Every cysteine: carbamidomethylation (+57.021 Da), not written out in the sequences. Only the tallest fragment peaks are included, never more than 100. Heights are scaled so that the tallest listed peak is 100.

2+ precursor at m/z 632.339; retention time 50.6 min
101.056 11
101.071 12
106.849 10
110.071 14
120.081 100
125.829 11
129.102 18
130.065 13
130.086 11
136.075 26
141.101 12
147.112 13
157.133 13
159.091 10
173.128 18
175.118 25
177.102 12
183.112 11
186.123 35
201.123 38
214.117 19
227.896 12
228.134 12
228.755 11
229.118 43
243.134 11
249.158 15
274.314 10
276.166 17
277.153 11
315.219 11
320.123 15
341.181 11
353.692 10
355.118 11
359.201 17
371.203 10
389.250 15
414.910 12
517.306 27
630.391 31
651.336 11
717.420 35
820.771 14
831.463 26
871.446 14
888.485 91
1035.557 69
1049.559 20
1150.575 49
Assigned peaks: 101.071 imm. Q, 120.081 imm. F, 175.118 y_1, 201.123 a_2, 229.118 b_2, 276.166 y_2, 320.123 internal DFG, 389.250 y_3, 517.306 y_4, 630.391 y_5, 717.420 y_6, 831.463 y_7, 888.485 y_8, 1035.557 y_9, 1150.575 y_10
Assignment: IDFGNSLQITR, 99%
Modifications: none | Molecular formula: C55H90N16O18 | Measured neutral mass: 1262.663 Da | Stretches of unproven order: none

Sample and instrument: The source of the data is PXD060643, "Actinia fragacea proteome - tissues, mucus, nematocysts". Sample organism: Actinia fragacea. Sample details: extract: SDT buffer protein extract, trypsin digest. Proteolysis: trypsin. Instrument = Q Exactive HF.